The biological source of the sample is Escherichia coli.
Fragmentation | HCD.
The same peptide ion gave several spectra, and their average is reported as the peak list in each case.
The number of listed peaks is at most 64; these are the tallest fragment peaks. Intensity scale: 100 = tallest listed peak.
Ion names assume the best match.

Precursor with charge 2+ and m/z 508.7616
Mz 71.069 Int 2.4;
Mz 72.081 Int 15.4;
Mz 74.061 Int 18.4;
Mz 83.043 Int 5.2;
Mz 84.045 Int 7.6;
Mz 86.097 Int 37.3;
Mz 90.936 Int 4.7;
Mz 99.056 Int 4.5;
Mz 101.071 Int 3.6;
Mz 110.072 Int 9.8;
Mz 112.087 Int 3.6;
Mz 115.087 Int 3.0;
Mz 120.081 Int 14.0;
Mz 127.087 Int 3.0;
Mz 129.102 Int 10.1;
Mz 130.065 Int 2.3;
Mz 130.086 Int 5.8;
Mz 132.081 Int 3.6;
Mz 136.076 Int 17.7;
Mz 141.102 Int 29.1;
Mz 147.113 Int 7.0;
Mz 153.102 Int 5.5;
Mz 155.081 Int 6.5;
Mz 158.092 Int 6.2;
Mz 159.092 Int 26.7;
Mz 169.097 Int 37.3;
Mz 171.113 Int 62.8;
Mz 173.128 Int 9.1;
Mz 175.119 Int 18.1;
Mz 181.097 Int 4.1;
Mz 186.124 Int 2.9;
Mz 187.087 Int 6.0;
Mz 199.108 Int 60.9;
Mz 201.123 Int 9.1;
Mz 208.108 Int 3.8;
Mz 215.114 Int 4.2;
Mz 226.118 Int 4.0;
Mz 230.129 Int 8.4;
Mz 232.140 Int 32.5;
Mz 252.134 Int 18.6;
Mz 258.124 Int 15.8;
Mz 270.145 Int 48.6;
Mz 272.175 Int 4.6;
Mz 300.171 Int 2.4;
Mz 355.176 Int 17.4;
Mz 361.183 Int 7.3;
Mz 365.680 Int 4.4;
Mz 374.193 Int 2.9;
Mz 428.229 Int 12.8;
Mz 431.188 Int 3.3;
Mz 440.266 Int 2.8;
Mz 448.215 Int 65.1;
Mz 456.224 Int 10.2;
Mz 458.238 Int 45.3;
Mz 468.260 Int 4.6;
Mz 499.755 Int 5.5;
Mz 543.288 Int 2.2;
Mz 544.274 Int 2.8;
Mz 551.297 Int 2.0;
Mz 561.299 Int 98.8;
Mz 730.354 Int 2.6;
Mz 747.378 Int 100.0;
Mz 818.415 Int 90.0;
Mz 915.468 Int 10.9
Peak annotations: 74.061 a(1) | 84.045 imm E-18 | 86.097 imm L/I | 112.087 imm R-17 | 141.102 internal PA-28 | 158.092 y(1)-17 | 159.092 imm W | 169.097 internal PA | 171.113 a(2) | 173.128 internal LS-28 | 175.119 y(1) | 181.097 b(2)-18 | 199.108 b(2) | 201.123 internal LS | 215.114 y(2)-17 | 230.129 internal AW-28 | 232.140 y(2) | 252.134 b(3)-18 | 258.124 internal AW | 270.145 b(3) | 272.175 internal WL-28 | 300.171 internal WL | 355.176 internal PAW | 361.183 y(3) | 365.680 y(6)-17(2+) | 374.193 y(6)(2+) | 428.229 a(4) | 431.188 y(4)-17 | 448.215 y(4) | 456.224 b(4) | 458.238 y(8)(2+) | 468.260 internal PAWL | 499.755 parent-18(2+) | 543.288 y(5)-18 | 544.274 y(5)-17 | 551.297 b(5)-18 | 561.299 y(5) | 730.354 y(6)-17 | 747.378 y(6) | 818.415 y(7) | 915.468 y(8)
Call: TPAWLSEGR (prob. 0.99)
Intensity explained: 87%; Cleavages seen: 8 of 8; From protein: Anaerobic glycerol-3-phosphate dehydrogenase subunit A (glpA, P0A9C0); Residues: 419-427; Residues the ladder does not order: none